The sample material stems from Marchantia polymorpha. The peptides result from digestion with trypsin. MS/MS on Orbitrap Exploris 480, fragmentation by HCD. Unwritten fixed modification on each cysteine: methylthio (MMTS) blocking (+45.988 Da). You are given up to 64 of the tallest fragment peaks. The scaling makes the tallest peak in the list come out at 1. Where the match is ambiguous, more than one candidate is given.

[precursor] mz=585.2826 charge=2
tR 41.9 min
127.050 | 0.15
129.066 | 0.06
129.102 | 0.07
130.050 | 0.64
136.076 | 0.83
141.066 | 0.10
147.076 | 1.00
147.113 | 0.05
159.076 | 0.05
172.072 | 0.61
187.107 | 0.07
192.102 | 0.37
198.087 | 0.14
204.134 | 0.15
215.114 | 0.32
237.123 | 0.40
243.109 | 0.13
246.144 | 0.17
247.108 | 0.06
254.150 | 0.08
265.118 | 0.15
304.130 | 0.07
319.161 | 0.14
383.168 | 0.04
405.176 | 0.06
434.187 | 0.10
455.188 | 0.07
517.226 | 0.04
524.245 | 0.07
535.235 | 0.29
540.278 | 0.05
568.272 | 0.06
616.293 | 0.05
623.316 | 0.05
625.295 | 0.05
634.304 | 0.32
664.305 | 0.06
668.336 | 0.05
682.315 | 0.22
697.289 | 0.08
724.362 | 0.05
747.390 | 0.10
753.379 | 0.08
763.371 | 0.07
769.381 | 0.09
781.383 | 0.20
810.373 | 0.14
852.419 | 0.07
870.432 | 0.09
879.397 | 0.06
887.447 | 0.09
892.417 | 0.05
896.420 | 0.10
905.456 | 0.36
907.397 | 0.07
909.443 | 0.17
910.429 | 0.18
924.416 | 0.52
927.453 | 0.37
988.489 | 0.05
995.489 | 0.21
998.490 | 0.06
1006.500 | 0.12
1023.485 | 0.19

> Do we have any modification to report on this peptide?
Modifications to report: none.

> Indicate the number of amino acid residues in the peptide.
Residue count: 11.

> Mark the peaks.
- 136.08: imm Y
- 237.12: a2
- 905.46: y9
- 634.30: y6
- 535.24: y5
- 204.13: y2
- 265.12: b2
- 319.16: y3
- 1006.50: y10
- 434.19: y4
- 747.39: y7
- 887.45: y9-H2O
- 129.10: y1-H2O
- 187.11: y2-NH3
- 304.13: b3-H2O
- 405.18: b4-H2O
- 247.11: b2-H2O
- 147.11: y1
- 616.29: y6-H2O
- 988.49: y10-H2O
- 517.23: y5-H2O

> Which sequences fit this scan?
YTGTIVTDDGK (prob. 90%)

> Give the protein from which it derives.
eRF1/Pelota-like N-terminal domain-containing protein (AXG93_3415s1370, A0A176WEM5), residues 95 to 105; number of other genes with the same peptide: 3.

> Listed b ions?
b2.

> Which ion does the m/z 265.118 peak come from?
At m/z 265.118: b2, corresponding to the first 2 residues (YT), charge 1+.